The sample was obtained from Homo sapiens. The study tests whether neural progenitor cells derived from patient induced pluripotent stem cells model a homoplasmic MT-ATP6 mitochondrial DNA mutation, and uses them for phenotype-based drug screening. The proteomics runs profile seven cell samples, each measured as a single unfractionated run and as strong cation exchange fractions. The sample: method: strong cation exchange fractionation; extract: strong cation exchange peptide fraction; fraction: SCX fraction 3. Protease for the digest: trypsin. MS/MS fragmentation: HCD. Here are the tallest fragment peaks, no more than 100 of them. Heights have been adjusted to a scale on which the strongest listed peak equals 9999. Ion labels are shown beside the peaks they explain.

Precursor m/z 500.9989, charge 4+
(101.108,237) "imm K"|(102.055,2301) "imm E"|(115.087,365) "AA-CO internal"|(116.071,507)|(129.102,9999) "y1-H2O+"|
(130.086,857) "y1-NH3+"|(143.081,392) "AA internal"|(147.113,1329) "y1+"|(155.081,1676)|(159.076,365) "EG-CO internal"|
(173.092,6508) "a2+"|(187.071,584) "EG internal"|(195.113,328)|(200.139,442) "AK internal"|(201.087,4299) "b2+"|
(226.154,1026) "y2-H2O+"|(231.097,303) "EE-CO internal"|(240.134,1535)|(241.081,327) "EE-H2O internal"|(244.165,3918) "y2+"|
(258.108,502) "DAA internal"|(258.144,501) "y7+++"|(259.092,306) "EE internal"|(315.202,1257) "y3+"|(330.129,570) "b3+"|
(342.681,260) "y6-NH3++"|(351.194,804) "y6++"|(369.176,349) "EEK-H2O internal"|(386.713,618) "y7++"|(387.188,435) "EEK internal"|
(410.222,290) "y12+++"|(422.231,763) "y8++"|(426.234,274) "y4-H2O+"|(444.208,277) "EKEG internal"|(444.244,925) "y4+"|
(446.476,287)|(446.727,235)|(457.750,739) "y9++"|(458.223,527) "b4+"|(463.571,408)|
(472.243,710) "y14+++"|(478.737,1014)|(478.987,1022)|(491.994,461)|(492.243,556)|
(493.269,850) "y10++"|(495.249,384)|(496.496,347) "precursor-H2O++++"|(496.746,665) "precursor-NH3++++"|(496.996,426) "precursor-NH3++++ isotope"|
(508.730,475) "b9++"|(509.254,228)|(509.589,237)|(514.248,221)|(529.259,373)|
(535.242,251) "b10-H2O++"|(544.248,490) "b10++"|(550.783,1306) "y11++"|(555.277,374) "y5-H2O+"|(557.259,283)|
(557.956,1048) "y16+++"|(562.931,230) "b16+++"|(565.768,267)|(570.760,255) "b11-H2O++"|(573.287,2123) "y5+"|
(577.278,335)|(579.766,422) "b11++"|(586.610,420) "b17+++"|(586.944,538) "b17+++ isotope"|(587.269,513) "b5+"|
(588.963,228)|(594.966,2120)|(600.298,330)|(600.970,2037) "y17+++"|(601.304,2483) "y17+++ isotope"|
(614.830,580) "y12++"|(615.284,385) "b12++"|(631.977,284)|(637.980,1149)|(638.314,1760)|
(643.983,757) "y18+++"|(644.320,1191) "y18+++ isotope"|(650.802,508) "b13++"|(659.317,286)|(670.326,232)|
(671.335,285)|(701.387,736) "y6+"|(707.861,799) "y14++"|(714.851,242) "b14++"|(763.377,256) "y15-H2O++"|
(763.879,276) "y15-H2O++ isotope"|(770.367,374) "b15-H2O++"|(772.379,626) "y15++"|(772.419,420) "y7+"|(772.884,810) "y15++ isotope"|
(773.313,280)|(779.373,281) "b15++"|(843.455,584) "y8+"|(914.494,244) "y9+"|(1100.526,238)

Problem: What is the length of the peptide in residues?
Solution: 19 residues in total.

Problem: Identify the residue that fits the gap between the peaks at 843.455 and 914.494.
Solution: Spacing 71.039 -> alanine (A), residue mass 71.037.

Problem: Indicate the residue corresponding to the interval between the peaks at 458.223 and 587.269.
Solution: A difference of 129.046 is observed; it matches glutamate (E), residue mass 129.043.

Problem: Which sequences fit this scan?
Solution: AEEKEGEKDAAAAKEEAPK
Confidence: confident, 99%

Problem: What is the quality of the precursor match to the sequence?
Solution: m/z (calc) = 500.9997; error = -1.7 ppm.